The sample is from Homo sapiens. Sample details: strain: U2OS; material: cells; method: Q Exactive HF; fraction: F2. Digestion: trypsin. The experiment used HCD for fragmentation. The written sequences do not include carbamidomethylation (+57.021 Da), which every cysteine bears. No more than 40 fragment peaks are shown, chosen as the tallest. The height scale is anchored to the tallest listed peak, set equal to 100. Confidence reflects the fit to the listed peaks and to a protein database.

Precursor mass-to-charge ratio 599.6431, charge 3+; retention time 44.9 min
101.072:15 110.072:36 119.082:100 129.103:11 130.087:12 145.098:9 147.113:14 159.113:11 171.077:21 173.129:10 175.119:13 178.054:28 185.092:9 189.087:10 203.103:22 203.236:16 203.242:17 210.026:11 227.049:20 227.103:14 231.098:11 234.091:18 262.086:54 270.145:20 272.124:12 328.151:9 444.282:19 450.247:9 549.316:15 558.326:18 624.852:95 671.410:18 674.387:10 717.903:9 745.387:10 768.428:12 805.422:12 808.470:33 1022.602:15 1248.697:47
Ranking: {"TCTSVPETLHLNPSLK": "probable"}
PTMs: only the fixed ones; Molecular formula: C77H129N21O26S; Calculated mass: 1795.9138 Da; Error: -3.5 ppm; Bonds covered: 10 of 15; Protein's organism: Homo sapiens; Neutral mass: 1795.907 Da
Fragment annotation:
101.072 15 n/a
110.072 36 Imm-H
119.082 100 n/a
129.103 11 y1-H2O
130.087 12 y1-NH3
145.098 9 n/a
147.113 14 y1
159.113 11 n/a
171.077 21 int TS-H2O
173.129 10 n/a
175.119 13 n/a
178.054 28 n/a
185.092 9 int PS
189.087 10 int TS
203.103 22 int ET-CO
203.236 16 n/a
203.242 17 n/a
210.026 11 n/a
227.049 20 n/a
227.103 14 int PE
231.098 11 int ET
234.091 18 a2
262.086 54 b2
270.145 20 n/a
272.124 12 n/a
328.151 9 int PET
444.282 19 y4
450.247 9 n/a
549.316 15 n/a
558.326 18 y5
624.852 95 y11(2+)
671.410 18 y6
674.387 10 y12(2+)
717.903 9 y13(2+)
745.387 10 n/a
768.428 12 y14(2+)
805.422 12 n/a
808.470 33 y7
1022.602 15 y9
1248.697 47 y11